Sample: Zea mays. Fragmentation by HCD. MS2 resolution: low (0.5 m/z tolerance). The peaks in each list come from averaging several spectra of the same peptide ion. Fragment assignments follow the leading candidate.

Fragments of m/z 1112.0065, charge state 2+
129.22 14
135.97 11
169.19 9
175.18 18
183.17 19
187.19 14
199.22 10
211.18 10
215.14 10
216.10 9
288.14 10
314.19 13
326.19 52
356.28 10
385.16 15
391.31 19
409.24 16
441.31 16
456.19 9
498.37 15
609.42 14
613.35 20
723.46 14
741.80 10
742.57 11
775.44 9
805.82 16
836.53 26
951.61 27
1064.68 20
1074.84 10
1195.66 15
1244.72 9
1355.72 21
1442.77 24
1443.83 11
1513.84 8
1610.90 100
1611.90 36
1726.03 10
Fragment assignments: y1+ 175.18, b3+ 288.14, b4+ 385.16, y3-H2O+ 391.31, y3+ 409.24, b5+ 498.37, y5+ 609.42, b6+ 613.35, y6+ 723.46, y14++ 805.82, y7+ 836.53, y8+ 951.61, y9+ 1064.68, y10+ 1195.66, y11+ 1355.72, y12+ 1442.77, y12+ iso1 1443.83, y13+ 1513.84, y14+ 1610.90, y14+ iso1 1611.90, y15+ 1726.03
Sequence: GDDPLDPASC[+57.0215]MLDLNSIYAR
Posterior probability: 0.99
Not ruled out: nothing close
Mods: carbamidomethylation on C10; Elemental formula: C93H147N25O34S2; Matched intensity: 64%; Residues the ladder does not order: G1-D3, S16-I17, Y18-A19